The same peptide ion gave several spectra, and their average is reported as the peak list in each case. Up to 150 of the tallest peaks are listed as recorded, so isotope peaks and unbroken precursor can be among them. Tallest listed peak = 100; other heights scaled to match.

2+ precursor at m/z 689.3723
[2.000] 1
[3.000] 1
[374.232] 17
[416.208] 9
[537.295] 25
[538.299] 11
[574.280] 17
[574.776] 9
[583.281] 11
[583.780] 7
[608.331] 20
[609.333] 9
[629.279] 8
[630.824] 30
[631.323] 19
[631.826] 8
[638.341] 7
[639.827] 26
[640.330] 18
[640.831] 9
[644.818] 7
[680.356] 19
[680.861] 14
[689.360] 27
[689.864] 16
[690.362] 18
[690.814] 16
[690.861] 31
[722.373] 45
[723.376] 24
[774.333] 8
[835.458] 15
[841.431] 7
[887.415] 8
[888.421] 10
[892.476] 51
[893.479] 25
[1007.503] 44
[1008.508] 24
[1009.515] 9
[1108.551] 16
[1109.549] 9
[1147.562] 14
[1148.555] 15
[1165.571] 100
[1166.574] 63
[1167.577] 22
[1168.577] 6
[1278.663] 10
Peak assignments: 374.232 (y3), 537.295 (y4), 538.299 (y4 isotope), 574.280 (y11-H2O²⁺), 574.776 (y11-H2O²⁺ isotope), 583.281 (y11²⁺), 583.780 (y11²⁺ isotope), 608.331 (y5), 609.333 (y5 isotope), 630.824 (y12-H2O²⁺), 631.323 (y12-H2O²⁺ isotope), 631.826 (y12-H2O²⁺ 2nd isotope), 638.341 (b7-H2O), 639.827 (y12²⁺), 640.330 (y12²⁺ isotope), 640.831 (y12²⁺ 2nd isotope), 680.356 (precursor-H2O²⁺), 680.861 (precursor-H2O²⁺ isotope), 689.360 (precursor²⁺), 689.864 (precursor²⁺ isotope), 690.362 (precursor²⁺ 2nd isotope), 722.373 (y6), 723.376 (y6 isotope), 835.458 (y7), 841.431 (b9), 892.476 (y8), 893.479 (y8 isotope), 1007.503 (y9), 1008.508 (y9 isotope), 1009.515 (y9 2nd isotope), 1108.551 (y10), 1109.549 (y10 isotope), 1147.562 (y11-H2O), 1148.555 (y11-NH3), 1165.571 (y11), 1166.574 (y11 isotope), 1167.577 (y11 2nd isotope), 1168.577 (y11 3rd isotope), 1278.663 (y12)
Interpretation: VLGTDGLNAYLNK 0.99
Chemical formula: C61H100N16O20; Bond coverage: 10 of 12

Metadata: The biological material was derived from Zea mays. Fragmentation: CID.